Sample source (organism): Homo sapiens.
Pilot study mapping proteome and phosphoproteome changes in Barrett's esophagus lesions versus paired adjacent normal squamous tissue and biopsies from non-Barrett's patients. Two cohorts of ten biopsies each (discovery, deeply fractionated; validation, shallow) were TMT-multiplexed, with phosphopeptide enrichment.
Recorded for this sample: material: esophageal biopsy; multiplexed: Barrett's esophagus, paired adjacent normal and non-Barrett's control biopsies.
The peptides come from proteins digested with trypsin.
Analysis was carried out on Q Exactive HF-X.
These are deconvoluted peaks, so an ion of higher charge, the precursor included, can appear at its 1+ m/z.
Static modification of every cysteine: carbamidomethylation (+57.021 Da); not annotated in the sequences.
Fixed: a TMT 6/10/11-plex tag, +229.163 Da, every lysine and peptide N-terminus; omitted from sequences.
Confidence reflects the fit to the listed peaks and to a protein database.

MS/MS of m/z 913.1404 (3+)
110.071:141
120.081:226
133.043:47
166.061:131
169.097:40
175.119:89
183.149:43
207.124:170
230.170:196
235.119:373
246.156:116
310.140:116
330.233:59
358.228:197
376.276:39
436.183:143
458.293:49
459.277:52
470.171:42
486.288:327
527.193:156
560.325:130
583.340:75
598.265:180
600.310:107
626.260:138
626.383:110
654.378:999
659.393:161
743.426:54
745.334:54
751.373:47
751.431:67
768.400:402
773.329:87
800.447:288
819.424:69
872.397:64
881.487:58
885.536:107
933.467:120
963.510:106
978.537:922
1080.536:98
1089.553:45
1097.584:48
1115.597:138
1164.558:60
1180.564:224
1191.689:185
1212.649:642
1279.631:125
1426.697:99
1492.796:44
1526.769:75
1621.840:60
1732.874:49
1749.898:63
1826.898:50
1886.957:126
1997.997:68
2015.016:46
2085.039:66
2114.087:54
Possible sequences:
1. QQPAPPDCGVFVPHPLPAPAGEAR: almost certain, 99%
Chemical formula: C120[13C]4H190N33[15N]O34S | Calculated monoisotopic mass: 2736.4009 Da | Mass error: -0.6 ppm | Explained intensity: 70% | Cleavages seen: 17 of 23 | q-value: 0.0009 | Order not fixed by the main ion series: P6-D7, C8-G9, P17-A18, P19-E22
Assignments: 110.07 = imm(H), 120.08 = imm(F), 133.04 = imm(C(cam)), 169.10 = PA internal, 175.12 = y1, 207.12 = PH-28 internal, 230.17 = intact tag, 235.12 = PH internal, 246.16 = y2, 310.14 = PPD internal, 330.23 = a1, 358.23 = b1, 458.29 = a2, 470.17 = PPDC internal, 486.29 = b2, 527.19 = PPDCG internal, 583.34 = b3, 600.31 = y6, 626.26 = PPDCGV internal, 626.38 = a4, 654.38 = b4, 751.37 = y8-17, 751.43 = b5, 768.40 = y8, 881.49 = y9, 963.51 = b7, 978.54 = y10, 1097.58 = y11-18, 1115.60 = y11, 1180.56 = b9, 1212.65 = y12, 1279.63 = b10, 1426.70 = b11